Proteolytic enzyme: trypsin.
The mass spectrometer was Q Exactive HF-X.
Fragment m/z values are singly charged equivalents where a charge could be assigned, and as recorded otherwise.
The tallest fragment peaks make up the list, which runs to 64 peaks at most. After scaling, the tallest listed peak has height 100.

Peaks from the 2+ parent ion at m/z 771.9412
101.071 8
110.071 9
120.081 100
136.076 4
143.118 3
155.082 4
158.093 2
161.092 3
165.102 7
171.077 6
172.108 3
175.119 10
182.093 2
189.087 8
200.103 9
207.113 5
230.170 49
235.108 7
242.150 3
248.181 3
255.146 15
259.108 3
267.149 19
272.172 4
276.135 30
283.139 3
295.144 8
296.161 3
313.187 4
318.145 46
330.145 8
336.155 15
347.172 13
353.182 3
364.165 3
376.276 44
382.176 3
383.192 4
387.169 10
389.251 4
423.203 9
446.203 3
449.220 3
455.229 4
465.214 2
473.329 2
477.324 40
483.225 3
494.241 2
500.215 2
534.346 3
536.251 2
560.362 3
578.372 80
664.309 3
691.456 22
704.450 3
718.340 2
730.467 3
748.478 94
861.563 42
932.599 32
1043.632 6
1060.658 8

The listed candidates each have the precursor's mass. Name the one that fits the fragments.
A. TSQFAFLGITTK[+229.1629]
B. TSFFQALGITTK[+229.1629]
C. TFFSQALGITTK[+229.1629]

Answer B: TSFFQALGITTK[+229.1629]. The b and y ions that match come to 7 for A, 11 for B and 9 for C.

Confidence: 0.99
Identified fragments: 376.276: y1 | 477.324: y2 | 578.372: y3 | 691.456: y4 | 748.478: y5 | 861.563: y6 | 932.599: y7 | 1060.658: y8 | 189.087: b2 | 336.155: b3 | 483.225: b4 | 560.362: y3-H2O | 730.467: y5-H2O | 1043.632: y8-NH3 | 171.077: b2-H2O | 318.145: b3-H2O | 465.214: b4-H2O | 664.309: b6-H2O | 161.092: a2 | 455.229: a4 | 172.108: internal QA-CO | 200.103: internal QA | 207.113: internal SF-CO | 235.108: internal SF | 242.150: internal ALG | 267.149: internal FF-CO | 276.135: internal FQ | 295.144: internal FF | 313.187: internal QAL | 347.172: internal FQA | 364.165: internal SFF-H2O | 382.176: internal SFF | 423.203: internal FFQ | 494.241: internal FFQA | 101.071: imm Q | 120.081: imm F | 230.170: whole tag